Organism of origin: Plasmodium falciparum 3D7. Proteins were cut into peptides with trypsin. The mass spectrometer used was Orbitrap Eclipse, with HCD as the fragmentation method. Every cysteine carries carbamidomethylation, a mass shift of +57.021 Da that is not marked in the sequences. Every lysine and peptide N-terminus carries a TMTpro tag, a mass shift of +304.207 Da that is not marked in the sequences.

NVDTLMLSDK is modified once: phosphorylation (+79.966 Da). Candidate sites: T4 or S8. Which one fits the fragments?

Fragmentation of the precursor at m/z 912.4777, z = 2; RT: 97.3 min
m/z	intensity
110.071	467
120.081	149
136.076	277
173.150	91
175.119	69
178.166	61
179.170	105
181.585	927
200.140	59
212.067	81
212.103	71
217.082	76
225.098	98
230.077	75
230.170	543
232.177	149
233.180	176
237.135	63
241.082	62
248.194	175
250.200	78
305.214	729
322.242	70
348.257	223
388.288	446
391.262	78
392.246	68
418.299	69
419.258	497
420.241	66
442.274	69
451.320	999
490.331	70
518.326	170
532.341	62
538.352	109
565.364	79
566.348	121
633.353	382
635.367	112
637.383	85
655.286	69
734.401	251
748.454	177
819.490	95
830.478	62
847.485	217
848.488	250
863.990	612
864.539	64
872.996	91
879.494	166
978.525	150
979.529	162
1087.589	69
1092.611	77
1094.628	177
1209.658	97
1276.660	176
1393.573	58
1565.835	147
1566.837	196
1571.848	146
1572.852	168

Looking at b_4+ at 734.401, b_5+ at 847.485 and b_6+ at 978.525, the match is with S8, not with T4. Result: site S8, NVDTLMLS(ph)DK.

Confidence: confident, 99%
Peak annotations:
305.214  tag ion
391.262  a_1+
419.258  b_1+
451.320  y_1+
490.331  a_2+
518.326  b_2+
566.348  y_2+
633.353  b_3+
635.367  y_3-H3PO4+
734.401  b_4+
748.454  y_4-H3PO4+
819.490  a_5+
847.485  b_5+
879.494  y_5-H3PO4+
978.525  b_6+
979.529  b_6+ 13C